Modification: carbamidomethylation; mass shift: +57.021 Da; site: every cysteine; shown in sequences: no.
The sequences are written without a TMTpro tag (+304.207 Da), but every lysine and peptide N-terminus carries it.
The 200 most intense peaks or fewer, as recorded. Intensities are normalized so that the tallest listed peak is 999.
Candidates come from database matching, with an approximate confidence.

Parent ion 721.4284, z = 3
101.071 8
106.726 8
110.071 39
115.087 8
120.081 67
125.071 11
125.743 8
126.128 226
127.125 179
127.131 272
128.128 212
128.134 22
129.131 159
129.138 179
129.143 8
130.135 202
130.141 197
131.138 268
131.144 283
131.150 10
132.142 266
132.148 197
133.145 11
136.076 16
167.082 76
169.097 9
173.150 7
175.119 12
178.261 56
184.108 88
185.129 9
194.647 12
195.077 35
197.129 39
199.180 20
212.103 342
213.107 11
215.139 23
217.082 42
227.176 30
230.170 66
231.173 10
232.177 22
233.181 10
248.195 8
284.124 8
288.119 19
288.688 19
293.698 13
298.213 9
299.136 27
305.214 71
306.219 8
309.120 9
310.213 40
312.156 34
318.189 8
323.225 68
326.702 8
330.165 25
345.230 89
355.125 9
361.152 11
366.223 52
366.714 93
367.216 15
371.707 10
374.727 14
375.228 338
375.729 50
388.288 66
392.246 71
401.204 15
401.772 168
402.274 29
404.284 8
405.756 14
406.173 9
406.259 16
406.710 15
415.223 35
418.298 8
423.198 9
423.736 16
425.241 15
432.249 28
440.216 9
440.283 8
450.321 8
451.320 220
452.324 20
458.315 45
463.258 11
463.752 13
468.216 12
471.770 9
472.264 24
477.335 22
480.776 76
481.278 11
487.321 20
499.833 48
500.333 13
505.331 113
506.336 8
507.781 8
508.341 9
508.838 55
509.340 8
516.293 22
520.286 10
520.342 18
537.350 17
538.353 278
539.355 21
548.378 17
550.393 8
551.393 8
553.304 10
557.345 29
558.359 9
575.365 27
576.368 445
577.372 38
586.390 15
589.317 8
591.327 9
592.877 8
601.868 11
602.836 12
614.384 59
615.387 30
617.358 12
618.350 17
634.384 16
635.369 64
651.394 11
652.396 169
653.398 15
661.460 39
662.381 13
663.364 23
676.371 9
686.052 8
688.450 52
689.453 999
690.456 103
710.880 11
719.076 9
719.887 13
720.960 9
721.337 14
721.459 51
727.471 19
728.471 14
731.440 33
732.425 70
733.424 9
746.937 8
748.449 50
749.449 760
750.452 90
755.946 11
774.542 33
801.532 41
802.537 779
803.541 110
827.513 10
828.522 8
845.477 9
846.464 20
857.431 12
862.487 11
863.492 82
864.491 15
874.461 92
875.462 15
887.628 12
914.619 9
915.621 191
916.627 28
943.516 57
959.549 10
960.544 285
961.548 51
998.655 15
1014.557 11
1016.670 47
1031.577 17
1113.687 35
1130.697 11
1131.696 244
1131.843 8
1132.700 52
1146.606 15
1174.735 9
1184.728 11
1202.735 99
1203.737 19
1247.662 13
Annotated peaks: 451.32: y1, 538.35: y2, 652.40: y3, 326.70: y3 2+, 749.45: y4, 375.23: y4 2+, 863.49: y5, 432.25: y5 2+, 960.54: y6, 480.78: y6 2+, 1031.58: y7, 516.29: y7 2+, 1146.61: y8, 1247.66: y9, 392.25: b1, 505.33: b2, 576.37: b3, 689.45: b4, 802.54: b5, 915.62: b6, 1016.67: b7, 1131.70: b8, 1202.74: b9, 520.34: y2-H2O, 634.38: y3-H2O, 635.37: y3-NH3, 318.19: y3-NH3 2+, 731.44: y4-H2O, 732.43: y4-NH3, 366.22: y4-H2O 2+, 366.71: y4-NH3 2+, 845.48: y5-H2O, 846.46: y5-NH3, 423.74: y5-NH3 2+, 943.52: y6-NH3, 471.77: y6-H2O 2+, 472.26: y6-NH3 2+, 1014.56: y7-NH3, 507.78: y7-NH3 2+, 487.32: b2-H2O, 558.36: b3-H2O, 998.66: b7-H2O, 1113.69: b8-H2O, 1184.73: b9-H2O, 477.34: a2, 548.38: a3, 661.46: a4, 774.54: a5, 887.63: a6, 1174.74: a9, 169.10: int(AP), 184.11: int(PN-CO), 185.13: int(IA), 197.13: int(LT-H2O), 199.18: int(LL-CO), 212.10: int(PN), 215.14: int(LT), 217.08: int(TD), 227.18: int(LL), 284.12: int(DAP), 288.12: int(TDA), 298.21: int(IAL), 299.14: int(PNS), 312.16: int(LTD-H2O), 330.17: int(LTD), 401.20: int(LTDA), 423.20: int(PNPN), 305.21: whole tag, 126.13: reporter, 127.13: reporter, 127.13: reporter, 128.13: reporter, 128.13: reporter, 129.13: reporter, 129.14: reporter, 129.14: reporter, 130.14: reporter, 130.14: reporter, 131.14: reporter, 131.14: reporter, 131.15: reporter, 132.14: reporter, 132.15: reporter, 133.15: reporter, 213.11: int(PN) M+1, 306.22: whole tag M+1, 367.22: y4-NH3 2+ M+1, 375.73: y4 2+ M+1, 452.32: y1 M+1, 481.28: y6 2+ M+1, 506.34: b2 M+1, 539.36: y2 M+1, 577.37: b3 M+1, 653.40: y3 M+1, 690.46: b4 M+1, 733.42: y4-NH3 M+1, 750.45: y4 M+1, 803.54: b5 M+1, 864.49: y5 M+1, 916.63: b6 M+1, 961.55: y6 M+1, 1132.70: b8 M+1, 1203.74: b9 M+1
Peptide: SIALLLTDAPNPNSK
P(correct): 99%
PTMs: only the fixed ones
Precursor error: +1.4 ppm
Share of listed intensity explained: 82%
Bond coverage: 14 of 14
Protein match: Synaptopodin-2 (Synpo2, Q91YE8)
Protein positions: 368-382
Organism: Mus musculus
Precursor neutral mass: 2161.263 Da
Residues whose order the peaks leave open: none

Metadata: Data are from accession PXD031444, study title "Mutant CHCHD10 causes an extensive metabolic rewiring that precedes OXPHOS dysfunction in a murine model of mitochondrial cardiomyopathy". The biological source of the sample is Mus musculus. The sample: material: heart. Proteins were cut into peptides with trypsin. The mass spectrometer used was Orbitrap Fusion Lumos, with HCD as the fragmentation method.